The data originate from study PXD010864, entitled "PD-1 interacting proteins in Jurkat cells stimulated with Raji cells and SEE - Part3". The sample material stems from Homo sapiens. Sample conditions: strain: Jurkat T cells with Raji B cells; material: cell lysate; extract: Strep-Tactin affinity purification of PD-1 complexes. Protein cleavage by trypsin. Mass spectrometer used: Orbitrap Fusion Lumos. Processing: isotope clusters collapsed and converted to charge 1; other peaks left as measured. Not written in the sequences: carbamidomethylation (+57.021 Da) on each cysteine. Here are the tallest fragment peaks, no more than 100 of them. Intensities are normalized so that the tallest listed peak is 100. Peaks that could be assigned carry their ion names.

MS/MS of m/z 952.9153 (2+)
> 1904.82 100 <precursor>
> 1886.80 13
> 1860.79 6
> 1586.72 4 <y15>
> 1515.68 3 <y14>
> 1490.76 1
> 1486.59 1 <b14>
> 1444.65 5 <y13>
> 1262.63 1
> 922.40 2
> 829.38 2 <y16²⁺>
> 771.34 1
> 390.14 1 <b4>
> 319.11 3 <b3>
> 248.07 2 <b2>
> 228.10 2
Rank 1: SCAAAGTECLISGWGNTK with a sodium ion in place of a proton (+21.982 Da); the site is not settled
ID confidence: 40%
Other contenders: none of these [60%]
Observed mass: 1903.816 Da